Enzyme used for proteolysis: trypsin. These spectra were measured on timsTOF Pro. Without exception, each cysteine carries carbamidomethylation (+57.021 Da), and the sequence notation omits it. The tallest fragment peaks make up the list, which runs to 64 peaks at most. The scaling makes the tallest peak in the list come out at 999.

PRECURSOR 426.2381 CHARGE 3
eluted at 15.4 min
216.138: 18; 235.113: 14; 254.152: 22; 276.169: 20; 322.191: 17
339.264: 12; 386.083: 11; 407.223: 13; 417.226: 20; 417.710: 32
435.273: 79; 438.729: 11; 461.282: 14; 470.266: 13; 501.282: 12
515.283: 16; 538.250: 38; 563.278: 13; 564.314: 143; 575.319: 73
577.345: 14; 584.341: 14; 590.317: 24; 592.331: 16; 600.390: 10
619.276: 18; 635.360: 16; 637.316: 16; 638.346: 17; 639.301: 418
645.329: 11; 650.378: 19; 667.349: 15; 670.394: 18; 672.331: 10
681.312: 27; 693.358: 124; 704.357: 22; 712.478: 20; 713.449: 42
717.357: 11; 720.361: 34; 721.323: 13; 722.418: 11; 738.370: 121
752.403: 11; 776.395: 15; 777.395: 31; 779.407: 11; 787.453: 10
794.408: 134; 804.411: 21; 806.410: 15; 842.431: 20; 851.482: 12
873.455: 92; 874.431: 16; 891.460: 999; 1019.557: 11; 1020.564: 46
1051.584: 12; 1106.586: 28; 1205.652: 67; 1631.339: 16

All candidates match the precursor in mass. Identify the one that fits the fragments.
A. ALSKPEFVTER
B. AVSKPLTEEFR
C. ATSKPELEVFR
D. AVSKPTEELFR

D
For the b and y ions, the match counts are 1 for A, 7 for B, 2 for C and 11 for D.

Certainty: 99%
Annotation:
m/z 322.191: y2 +FR
m/z 435.273: y3 +L
m/z 564.314: y4 +E
m/z 693.358: y5 +E
m/z 794.408: y6 +T
m/z 891.460: y7 +P
m/z 1019.557: y8 +K
m/z 1106.586: y9 +S
m/z 1205.652: y10 +V
m/z 584.341: b6
m/z 842.431: b8 +EE
m/z 776.395: y6-H2O
m/z 873.455: y7-H2O
m/z 874.431: y7-NH3
m/z 501.282: y8-H2O++